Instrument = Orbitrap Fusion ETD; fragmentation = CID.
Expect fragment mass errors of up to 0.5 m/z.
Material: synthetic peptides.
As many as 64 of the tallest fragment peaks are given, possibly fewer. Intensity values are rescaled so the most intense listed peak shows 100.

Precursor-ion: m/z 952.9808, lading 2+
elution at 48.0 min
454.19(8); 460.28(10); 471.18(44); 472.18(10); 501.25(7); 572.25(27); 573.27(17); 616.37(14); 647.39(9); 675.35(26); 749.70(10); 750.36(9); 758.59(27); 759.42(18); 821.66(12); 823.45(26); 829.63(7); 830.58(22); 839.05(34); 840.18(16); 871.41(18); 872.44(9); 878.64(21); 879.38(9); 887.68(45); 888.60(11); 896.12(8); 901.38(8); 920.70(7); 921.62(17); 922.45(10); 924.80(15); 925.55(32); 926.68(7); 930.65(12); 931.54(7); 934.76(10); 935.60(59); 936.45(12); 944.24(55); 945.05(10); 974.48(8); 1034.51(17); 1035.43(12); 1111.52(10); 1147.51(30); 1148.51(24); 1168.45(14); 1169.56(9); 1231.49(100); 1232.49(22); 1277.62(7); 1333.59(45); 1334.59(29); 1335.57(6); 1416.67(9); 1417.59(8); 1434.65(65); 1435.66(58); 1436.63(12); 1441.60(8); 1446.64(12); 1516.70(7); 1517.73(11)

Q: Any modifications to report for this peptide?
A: Yes. To report: carbamidomethylation on C3.

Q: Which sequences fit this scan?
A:
1) DLC[Carbamidomethyl]PHLGQILGETPQNL (99%)

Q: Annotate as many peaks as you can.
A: 1434.65 = b13, 1435.66 = b13 isotope, 944.24 = precursor-H2O^2+, 1333.59 = b12, 887.68 = b16^2+, 471.18 = y4, 839.05 = y15^2+, 1147.51 = b10, 1334.59 = b12 isotope, 572.25 = y5, 1148.51 = b10 isotope, 871.41 = y8, 1034.51 = b9, 1035.43 = b9 isotope, 472.18 = y4 isotope, 1169.56 = y11, 872.44 = y8 isotope, 1416.67 = b13-H2O, 454.19 = y4-NH3, 1516.70 = y14

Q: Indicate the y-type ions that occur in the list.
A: y4, y5, y8, y11, y14 and y15.

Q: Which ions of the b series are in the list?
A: b9, b10, b12, b13 and b16.

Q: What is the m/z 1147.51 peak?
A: At m/z 1147.51 the ion is b10, which denotes the first 10 residues (DLCPHLGQIL), charge 1+.